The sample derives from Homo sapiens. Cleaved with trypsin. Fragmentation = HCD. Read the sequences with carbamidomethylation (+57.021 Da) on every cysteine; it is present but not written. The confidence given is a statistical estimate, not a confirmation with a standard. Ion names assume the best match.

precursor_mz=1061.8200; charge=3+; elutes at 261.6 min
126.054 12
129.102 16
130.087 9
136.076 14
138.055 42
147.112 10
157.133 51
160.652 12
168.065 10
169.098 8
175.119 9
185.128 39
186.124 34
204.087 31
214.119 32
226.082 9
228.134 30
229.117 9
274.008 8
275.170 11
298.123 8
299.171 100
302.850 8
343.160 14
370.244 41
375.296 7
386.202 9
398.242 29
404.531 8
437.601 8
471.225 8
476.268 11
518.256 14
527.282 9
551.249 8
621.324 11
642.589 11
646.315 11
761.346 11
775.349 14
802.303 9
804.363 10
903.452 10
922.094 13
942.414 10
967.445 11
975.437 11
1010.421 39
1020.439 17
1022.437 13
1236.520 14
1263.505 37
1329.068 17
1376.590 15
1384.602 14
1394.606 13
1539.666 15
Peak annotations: 129.10 = y1-H2O, 130.09 = y1-NH3, 136.08 = imm Y, 147.11 = y1, 157.13 = a2, 185.13 = b2, 186.12 = NV-CO internal, 214.12 = NV internal, 228.13 = LN internal, 229.12 = VE internal, 275.17 = y2, 299.17 = b3, 343.16 = NVE internal, 370.24 = a4, 386.20 = y3-H2O, 398.24 = b4, 518.26 = y4, 527.28 = b5, 646.32 = y5, 775.35 = y6, 1020.44 = y8, 1376.59 = y11, 1384.60 = y22-NH3^2+, 1539.67 = y12
Leading candidate: ALNVEWDTDQQKTNYINENMEQNEQK picked at isotope +1
Estimated probability: 80%
Close rivals: something unlisted 20%
Measured neutral mass: 3182.438 Da (M+1 peak)